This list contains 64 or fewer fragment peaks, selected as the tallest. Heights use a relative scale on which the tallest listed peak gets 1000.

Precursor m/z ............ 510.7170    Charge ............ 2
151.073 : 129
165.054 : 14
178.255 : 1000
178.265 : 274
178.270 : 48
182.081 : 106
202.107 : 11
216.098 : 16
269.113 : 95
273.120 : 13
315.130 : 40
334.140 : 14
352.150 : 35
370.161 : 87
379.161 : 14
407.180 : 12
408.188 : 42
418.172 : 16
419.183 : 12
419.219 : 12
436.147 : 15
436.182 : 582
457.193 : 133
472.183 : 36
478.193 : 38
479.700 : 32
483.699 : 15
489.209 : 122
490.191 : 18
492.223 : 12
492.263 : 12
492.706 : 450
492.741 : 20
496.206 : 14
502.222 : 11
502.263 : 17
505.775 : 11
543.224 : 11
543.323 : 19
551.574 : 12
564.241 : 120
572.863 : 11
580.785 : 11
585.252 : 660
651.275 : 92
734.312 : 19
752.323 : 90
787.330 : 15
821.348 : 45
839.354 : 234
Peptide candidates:
* SQGYAGSTSY (confidence 99%)
Modified residues: none; Elemental formula: C43H61N11O18; Precursor mass error: -0.2 ppm; Matched intensity: 53%; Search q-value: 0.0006; From protein: Homeobox protein OTX2 (OTX2, P32243); Location: 186-195
Peak identities:
- 182.081: y1
- 216.098: b2
- 269.113: y2
- 273.120: b3
- 352.150: y3-H2O
- 370.161: y3
- 379.161: int YAGS
- 408.188: a4
- 418.172: b4-H2O
- 436.182: b4
- 457.193: y4
- 489.209: b5-H2O
- 490.191: b5-NH3
- 496.206: y5-H2O
- 564.241: b6
- 585.252: y6
- 651.275: b7
- 734.312: b8-H2O
- 752.323: b8
- 787.330: y8-H2O
- 821.348: b9-H2O
- 839.354: b9

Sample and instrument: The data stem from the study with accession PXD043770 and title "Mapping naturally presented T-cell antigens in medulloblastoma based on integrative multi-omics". Taxon: Homo sapiens. Sample conditions: material: brain tumor tissue; clinical group: medulloblastoma; extract: HLA class I immunoprecipitation (W6/32). The analysis was done without digesting the sample with a protease. Spectra were recorded on Orbitrap Fusion Lumos using CID fragmentation.